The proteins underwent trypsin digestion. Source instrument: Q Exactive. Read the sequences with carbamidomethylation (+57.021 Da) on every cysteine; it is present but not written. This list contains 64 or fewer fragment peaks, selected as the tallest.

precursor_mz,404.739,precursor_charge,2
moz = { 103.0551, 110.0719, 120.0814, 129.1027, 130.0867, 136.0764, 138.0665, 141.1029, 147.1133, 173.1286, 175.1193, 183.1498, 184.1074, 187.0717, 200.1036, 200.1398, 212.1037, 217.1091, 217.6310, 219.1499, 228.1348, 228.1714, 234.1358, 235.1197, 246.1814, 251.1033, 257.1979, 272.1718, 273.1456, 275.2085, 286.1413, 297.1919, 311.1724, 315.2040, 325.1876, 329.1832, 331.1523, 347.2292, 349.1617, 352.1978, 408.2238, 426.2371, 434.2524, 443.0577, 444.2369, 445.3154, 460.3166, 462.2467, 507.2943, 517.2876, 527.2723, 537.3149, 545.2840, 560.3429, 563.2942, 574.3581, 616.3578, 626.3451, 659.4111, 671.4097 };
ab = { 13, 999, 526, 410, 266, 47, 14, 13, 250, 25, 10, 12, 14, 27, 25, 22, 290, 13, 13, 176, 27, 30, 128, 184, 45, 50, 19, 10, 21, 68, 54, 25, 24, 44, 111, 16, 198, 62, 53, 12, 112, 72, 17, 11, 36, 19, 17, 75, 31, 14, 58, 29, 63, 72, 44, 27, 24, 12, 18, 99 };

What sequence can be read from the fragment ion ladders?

The precursor m/z of 404.739 at charge 2+ translates to a neutral mass of 807.463 Da.

y ladder, starting at 19.018 for water plus a proton, read from the C-terminus:
y1 147.1133: +128.0955 = K
y2 246.1814: +99.0681 = V
y3 347.2292: +101.0478 = T
y4 460.3166: +113.0874 = L/I
y5 574.3581: +114.0415 = N
y6 671.4097: +97.0516 = P
From the final y ion to the full peptide (MH+): 137.06 = H

b series (read from the N-terminus; start 1.007, a proton):
b2 235.1197: +234.1124 = a gap, perhaps A + Y, or F + S, or H + P
b3 349.1617: +114.0420 = N
b4 462.2467: +113.0850 = L/I
b5 563.2942: +101.0475 = T
Interval from the last b ion to the full peptide (MH+ less H2O): 227.17 = a gap, perhaps K + V

The peptide HPNITVK is the match, with a theoretical mass of 807.460 Da. The ladders do not distinguish L from I.

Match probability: 99%
Ions assigned: 147.1133 = y1, 246.1814 = y2, 347.2292 = y3, 460.3166 = y4, 574.3581 = y5, 671.4097 = y6, 235.1197 = b2, 349.1617 = b3, 462.2467 = b4, 563.2942 = b5, 129.1027 = y1-H2O, 130.0867 = y1-NH3, 228.1714 = y2-H2O, 217.1091 = b2-H2O, 331.1523 = b3-H2O, 444.2369 = b4-H2O, 545.2840 = b5-H2O, 273.1456 = b5-H2O^2, 434.2524 = a4, 184.1074 = PN-CO internal, 200.1398 = NI-CO internal, 212.1037 = PN internal, 228.1348 = NI internal, 311.1724 = NIT-H2O internal, 325.1876 = PNI internal, 329.1832 = NIT internal, 426.2371 = PNIT internal, 110.0719 = immonium H